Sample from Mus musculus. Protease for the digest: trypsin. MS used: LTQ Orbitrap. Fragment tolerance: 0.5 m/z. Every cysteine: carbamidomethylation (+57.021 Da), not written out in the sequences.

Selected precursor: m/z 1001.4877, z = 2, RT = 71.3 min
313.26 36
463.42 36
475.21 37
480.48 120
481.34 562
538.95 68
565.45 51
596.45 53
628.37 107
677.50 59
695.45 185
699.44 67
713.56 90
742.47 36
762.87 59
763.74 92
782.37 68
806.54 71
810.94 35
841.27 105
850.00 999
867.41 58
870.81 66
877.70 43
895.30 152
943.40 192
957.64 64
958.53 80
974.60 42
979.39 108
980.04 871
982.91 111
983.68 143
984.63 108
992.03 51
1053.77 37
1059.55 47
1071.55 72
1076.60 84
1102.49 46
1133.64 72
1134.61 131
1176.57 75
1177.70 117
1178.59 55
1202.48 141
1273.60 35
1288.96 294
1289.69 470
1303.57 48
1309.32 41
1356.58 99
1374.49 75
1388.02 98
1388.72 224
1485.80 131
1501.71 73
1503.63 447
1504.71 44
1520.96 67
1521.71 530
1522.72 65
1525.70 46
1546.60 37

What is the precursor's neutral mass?
(m/z − 1.00728) × 2 = 2000.961 Da.

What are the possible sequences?
VLGSGSLVSMQDEAFPACK[+6.0201]
Match probability: 0.99

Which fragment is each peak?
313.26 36 y2
463.42 36 y4-18
475.21 37 unassigned
480.48 120 unassigned
481.34 562 y4
538.95 68 unassigned
565.45 51 unassigned
596.45 53 b7-18
628.37 107 y5
677.50 59 unassigned
695.45 185 b8-18
699.44 67 y6
713.56 90 b8
742.47 36 unassigned
762.87 59 unassigned
763.74 92 unassigned
782.37 68 b9-18
806.54 71 unassigned
810.94 35 unassigned
841.27 105 unassigned
850.00 999 unassigned
867.41 58 unassigned
870.81 66 unassigned
877.70 43 unassigned
895.30 152 y17^2
943.40 192 y8
957.64 64 unassigned
958.53 80 unassigned
974.60 42 unassigned
979.39 108 unassigned
980.04 871 unassigned
982.91 111 unassigned
983.68 143 unassigned
984.63 108 unassigned
992.03 51 unassigned
1053.77 37 unassigned
1059.55 47 b11
1071.55 72 y9
1076.60 84 unassigned
1102.49 46 unassigned
1133.64 72 unassigned
1134.61 131 unassigned
1176.57 75 unassigned
1177.70 117 unassigned
1178.59 55 unassigned
1202.48 141 y10
1273.60 35 unassigned
1288.96 294 unassigned
1289.69 470 y11
1303.57 48 b13
1309.32 41 unassigned
1356.58 99 b14-18
1374.49 75 unassigned
1388.02 98 unassigned
1388.72 224 y12
1485.80 131 unassigned
1501.71 73 y13
1503.63 447 b15-18
1504.71 44 unassigned
1520.96 67 unassigned
1521.71 530 b15
1522.72 65 b15 iso1
1525.70 46 unassigned
1546.60 37 unassigned

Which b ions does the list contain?
b8, b11, b13 and b15.

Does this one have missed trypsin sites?
No, none.